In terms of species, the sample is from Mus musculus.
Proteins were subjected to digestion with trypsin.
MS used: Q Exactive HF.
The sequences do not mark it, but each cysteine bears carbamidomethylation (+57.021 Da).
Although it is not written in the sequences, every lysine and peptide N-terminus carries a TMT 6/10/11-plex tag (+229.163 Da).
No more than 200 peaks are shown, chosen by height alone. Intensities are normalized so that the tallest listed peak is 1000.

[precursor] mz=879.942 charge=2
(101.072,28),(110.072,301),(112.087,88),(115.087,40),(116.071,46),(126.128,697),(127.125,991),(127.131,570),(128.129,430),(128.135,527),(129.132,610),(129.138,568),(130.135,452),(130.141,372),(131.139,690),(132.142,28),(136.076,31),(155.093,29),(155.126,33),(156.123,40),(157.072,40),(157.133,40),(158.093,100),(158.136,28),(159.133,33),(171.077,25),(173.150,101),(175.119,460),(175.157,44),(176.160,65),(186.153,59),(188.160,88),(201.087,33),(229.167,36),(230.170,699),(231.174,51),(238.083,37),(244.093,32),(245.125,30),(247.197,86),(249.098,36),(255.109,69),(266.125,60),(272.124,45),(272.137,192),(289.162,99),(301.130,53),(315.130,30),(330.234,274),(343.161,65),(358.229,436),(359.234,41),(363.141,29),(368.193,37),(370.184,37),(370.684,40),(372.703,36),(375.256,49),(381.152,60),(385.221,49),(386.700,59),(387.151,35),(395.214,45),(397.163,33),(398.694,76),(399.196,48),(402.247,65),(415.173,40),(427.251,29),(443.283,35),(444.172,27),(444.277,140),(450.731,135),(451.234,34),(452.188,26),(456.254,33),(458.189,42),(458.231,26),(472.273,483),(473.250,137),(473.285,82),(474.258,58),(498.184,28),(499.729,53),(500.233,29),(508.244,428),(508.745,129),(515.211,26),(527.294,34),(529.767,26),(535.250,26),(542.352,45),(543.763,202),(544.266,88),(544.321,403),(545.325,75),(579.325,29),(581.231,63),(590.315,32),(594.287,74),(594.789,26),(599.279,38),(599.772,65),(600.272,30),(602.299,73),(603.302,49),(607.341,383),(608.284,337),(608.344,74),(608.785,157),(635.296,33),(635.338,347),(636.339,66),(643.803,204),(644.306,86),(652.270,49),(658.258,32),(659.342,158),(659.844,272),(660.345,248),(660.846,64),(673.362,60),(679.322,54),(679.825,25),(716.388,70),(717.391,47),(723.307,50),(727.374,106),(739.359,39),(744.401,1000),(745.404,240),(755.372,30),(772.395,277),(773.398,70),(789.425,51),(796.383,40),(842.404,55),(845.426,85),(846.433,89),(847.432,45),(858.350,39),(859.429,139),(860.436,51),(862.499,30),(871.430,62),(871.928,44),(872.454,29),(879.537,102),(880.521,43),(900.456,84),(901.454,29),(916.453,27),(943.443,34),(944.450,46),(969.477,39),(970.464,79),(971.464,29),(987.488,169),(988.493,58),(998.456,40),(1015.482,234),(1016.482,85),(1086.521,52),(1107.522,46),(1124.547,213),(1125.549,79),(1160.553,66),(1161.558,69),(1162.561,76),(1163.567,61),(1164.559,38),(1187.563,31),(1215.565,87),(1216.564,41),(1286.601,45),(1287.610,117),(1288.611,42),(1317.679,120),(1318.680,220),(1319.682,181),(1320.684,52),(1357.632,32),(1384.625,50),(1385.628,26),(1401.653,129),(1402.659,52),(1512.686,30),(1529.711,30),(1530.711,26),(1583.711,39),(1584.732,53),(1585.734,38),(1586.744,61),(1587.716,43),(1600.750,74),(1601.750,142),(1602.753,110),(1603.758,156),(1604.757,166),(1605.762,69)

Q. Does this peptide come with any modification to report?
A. The answer is no.

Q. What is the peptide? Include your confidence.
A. QNYHQDAEAAINR
P(correct): 0.99

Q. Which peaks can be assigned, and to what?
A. 101.072 imm(Q), 110.072 imm(H), 112.087 imm(R-NH3), 126.128 reporter, 127.125 reporter, 127.131 reporter, 128.129 reporter, 128.135 reporter, 129.132 reporter, 129.138 reporter, 130.135 reporter, 130.141 reporter, 131.139 reporter, 132.142 reporter isotope, 136.076 imm(Y), 158.093 y1-NH3, 175.119 y1, 201.087 internal AE, 230.170 whole tag, 231.174 whole tag isotope, 244.093 internal QD, 266.125 internal HQ, 272.124 internal AEA, 272.137 y2-NH3, 289.162 y2, 301.130 internal YH, 315.130 internal QDA, 330.234 a1, 343.161 internal AEAA, 358.229 b1, 359.234 b1 isotope, 372.703 y7++, 381.152 internal HQD, 385.221 y3-NH3, 387.151 internal DAEA, 402.247 y3, 415.173 internal NYH, 444.172 internal QDAE, 444.277 a2, 452.188 internal HQDA, 456.254 y4-NH3, 472.273 b2, 473.285 y4, 499.729 b6-NH3++, 500.233 b6-NH3++ isotope, 508.244 b6++, 508.745 b6++ isotope, 527.294 y5-NH3, 535.250 b7-NH3++, 543.763 b7++, 544.266 b7++ isotope, 544.321 y5, 545.325 y5 isotope, 599.279 b8-H2O++, 599.772 b8-NH3++, 600.272 b8-NH3++ isotope, 607.341 a3, 608.284 b8++, 608.344 a3 isotope, 608.785 b8++ isotope, 635.296 b9-NH3++, 635.338 b3, 636.339 b3 isotope, 643.803 b9++, 644.306 b9++ isotope, 673.362 y6, 679.322 b10++, 679.825 b10++ isotope, 727.374 y7-NH3, 744.401 y7, 745.404 y7 isotope, 755.372 b4-NH3, 772.395 b4, 773.398 b4 isotope, 842.404 y8-NH3, 859.429 y8, 860.436 y8 isotope, 871.430 parent-NH3++, 871.928 parent-NH3++ isotope, 872.454 a5, 900.456 b5, 901.454 b5 isotope, 969.477 y9-H2O, 970.464 y9-NH3, 971.464 y9-NH3 isotope, 987.488 y9, 988.493 y9 isotope, 998.456 b6-NH3, 1015.482 b6, 1016.482 b6 isotope, 1086.521 b7, 1107.522 y10-NH3, 1124.547 y10, 1125.549 y10 isotope, 1187.563 a8, 1215.565 b8, 1216.564 b8 isotope, 1286.601 b9, 1287.610 y11, 1288.611 y11 isotope, 1357.632 b10, 1384.625 y12-NH3, 1385.628 y12-NH3 isotope, 1401.653 y12, 1402.659 y12 isotope

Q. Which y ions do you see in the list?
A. y1, y2, y3, y4, y5, y6, y7, y8, y9, y10, y11 and y12.

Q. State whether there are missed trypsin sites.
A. None.